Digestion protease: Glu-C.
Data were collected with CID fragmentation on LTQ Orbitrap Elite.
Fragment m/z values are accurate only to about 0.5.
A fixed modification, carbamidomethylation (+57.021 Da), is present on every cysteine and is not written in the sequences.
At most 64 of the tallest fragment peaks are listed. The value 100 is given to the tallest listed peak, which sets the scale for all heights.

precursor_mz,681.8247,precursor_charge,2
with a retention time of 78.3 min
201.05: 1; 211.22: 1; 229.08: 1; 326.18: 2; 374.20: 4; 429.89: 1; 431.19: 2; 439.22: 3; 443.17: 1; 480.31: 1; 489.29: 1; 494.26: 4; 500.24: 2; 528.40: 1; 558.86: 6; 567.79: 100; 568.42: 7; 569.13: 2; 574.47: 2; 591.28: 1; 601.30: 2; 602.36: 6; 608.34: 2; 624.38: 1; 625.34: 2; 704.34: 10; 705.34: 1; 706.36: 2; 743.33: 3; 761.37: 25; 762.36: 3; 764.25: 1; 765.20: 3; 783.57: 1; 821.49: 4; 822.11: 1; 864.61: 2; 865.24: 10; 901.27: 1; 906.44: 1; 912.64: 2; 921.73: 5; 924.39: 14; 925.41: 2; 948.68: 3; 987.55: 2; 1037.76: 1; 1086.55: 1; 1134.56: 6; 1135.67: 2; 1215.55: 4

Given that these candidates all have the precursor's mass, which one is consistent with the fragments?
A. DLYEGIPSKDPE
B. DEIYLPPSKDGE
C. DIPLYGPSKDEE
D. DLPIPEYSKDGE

Candidate C, DIPLYGPSKDEE. b and y ion matches: 6 for A, 3 for B, 14 for C and 10 for D.

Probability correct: 99%
Identified fragments:
567.79 y10^2
761.37 y7
924.39 y8
704.34 y6
602.36 b5
1134.56 y10
558.86 y10-H2O^2
1215.55 b11
374.20 y3-H2O
439.22 b4
762.36 y7 13C
743.33 y7-H2O
608.34 b11^2
925.41 y8 13C
1135.67 y10 13C
1086.55 b10
705.34 y6 13C